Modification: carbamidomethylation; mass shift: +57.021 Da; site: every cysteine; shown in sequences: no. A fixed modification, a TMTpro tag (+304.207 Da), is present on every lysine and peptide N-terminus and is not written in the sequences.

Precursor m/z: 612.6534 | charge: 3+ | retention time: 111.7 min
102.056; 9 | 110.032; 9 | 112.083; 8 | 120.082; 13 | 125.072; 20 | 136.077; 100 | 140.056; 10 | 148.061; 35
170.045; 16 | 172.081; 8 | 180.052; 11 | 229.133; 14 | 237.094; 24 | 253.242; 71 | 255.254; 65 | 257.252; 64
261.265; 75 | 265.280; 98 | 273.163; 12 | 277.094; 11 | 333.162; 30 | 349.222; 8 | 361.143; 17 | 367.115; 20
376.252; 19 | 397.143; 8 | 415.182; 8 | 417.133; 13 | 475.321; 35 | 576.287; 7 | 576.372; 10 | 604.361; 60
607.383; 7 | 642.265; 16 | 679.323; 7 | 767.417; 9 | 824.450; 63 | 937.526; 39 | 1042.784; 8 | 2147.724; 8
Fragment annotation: y(1) +E = 148.06 | b(1) +A = 376.25 | b(2) +V = 475.32 | b(3) +E = 604.36 | b(4) +Y = 767.42 | b(5) +G = 824.45 | b(6) +L = 937.53 | a(3) = 576.37 | E immonium = 102.06 | Y immonium = 136.08
Best candidate: AVEYGLIQPNQNGE, 0.99
Matched intensity: 36% | Bond coverage: 7 of 13 | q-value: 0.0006 | Residues the ladder does not order: I7-G13

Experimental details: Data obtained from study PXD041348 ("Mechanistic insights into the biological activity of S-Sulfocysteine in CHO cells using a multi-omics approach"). Organism of origin: Cricetulus griseus. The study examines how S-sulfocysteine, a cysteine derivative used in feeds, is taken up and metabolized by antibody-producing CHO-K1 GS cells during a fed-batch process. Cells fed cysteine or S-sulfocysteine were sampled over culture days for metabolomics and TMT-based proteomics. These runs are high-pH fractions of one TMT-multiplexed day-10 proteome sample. Digestion was done with trypsin. The instrument was timsTOF Pro.